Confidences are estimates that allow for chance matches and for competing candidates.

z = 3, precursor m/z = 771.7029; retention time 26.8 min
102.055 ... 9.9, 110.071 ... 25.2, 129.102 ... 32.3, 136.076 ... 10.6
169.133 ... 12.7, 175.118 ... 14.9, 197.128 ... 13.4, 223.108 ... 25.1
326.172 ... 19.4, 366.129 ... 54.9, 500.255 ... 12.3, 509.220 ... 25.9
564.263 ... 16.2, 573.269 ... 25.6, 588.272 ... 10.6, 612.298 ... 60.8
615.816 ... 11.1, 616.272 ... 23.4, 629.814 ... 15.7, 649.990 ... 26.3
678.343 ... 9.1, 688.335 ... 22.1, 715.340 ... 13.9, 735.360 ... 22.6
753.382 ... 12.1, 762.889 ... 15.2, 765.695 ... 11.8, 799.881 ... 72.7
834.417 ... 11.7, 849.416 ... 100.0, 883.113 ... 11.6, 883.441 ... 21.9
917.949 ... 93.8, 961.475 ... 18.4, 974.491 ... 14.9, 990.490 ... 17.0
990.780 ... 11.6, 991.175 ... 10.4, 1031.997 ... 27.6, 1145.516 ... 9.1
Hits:
1. SYDIHVENGALDRTGEFAYR (high)
Theoretical neutral mass: 2312.0822 Da
Share of listed intensity explained: 61%
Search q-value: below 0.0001
Source protein: 3-dehydroquinate synthase (aroB, B2URF8)
Organism: Akkermansia muciniphila
Precursor neutral mass: 2312.087 Da
Order taken from the database: S1-Y2, G9-D12, R13-Y19
Peaks accounted for: 175.118 -> y1, 500.255 -> y8++, 678.343 -> y12++, 735.360 -> y13++, 799.881 -> y14++, 849.416 -> y15++, 917.949 -> y16++, 974.491 -> y17++, 649.990 -> y17+++, 1031.997 -> y18++, 688.335 -> y18+++, 366.129 -> b3, 616.272 -> b5, 715.340 -> b6, 223.108 -> a2, 765.695 -> prec-H2O+++, 102.055 -> immonium E, 110.071 -> immonium H, 136.076 -> immonium Y

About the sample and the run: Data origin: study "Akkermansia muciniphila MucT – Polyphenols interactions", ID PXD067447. Species: Akkermansia muciniphila ATCC BAA-835. Recorded for this sample: strain: MucT (ATCC BAA-835); material: cells; medium: basal medium; treatment: vehicle control; time: 21 h. Enzyme: trypsin. Data were collected with HCD fragmentation on Orbitrap Exploris 480.